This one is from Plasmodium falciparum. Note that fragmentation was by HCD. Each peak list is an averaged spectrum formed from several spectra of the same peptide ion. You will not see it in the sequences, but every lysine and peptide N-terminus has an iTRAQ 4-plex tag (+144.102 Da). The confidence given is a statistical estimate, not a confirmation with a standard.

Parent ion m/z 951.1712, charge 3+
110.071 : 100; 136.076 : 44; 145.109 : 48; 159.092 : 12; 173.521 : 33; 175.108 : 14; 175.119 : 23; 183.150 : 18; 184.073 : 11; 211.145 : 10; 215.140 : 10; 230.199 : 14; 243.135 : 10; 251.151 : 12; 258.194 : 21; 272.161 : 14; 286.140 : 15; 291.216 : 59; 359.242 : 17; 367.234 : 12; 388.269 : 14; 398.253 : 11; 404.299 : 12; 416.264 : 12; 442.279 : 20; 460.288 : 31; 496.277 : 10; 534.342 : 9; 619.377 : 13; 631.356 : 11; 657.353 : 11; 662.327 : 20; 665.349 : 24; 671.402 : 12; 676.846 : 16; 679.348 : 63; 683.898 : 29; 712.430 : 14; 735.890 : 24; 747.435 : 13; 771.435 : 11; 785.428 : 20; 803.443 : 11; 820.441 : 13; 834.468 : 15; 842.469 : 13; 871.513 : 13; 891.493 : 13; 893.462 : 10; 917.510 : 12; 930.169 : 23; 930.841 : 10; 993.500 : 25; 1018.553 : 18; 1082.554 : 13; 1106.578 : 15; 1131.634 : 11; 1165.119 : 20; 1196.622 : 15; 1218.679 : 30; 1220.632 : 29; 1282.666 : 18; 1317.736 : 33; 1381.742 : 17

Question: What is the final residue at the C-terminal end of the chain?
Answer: R, that is, arginine.

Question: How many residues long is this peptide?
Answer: 25 residues in total.

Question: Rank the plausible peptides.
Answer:
- LTTPTYGDLNHLVSLTM(ox)SGITTSLR, probability 99%

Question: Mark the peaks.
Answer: y1 (175.12), y7 (747.44), y8 (834.47), y10 (1082.55), y12 (1282.67), y13 (1381.74), y22++ (1196.62), b1 (258.19), b2 (359.24), b3 (460.29), b8 (993.50), b9 (1106.58), b10 (1220.63), b11++ (679.35), b12++ (735.89), b13++ (785.43), y9-CH4SO (917.51), y10-CH4SO (1018.55), y11-CH4SO (1131.63), y12-CH4SO (1218.68), y13-CH4SO (1317.74), b3-H2O (442.28), b6-H2O (803.44), a1 (230.20), int LT (215.14), int HL (251.15), int GIT (272.16), int GDL (286.14), imm(H) (110.07), imm(Y) (136.08), intact tag (145.11)

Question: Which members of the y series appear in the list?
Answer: y1, y7, y8, y10, y12, y13 and y22.

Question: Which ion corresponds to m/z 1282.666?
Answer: m/z 1282.666 is assigned as y12, that is, the last 12 residues (SLTMSGITTSLR), charge 1+.

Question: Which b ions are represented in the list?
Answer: b1, b2, b3, b8, b9, b10, b11, b12 and b13.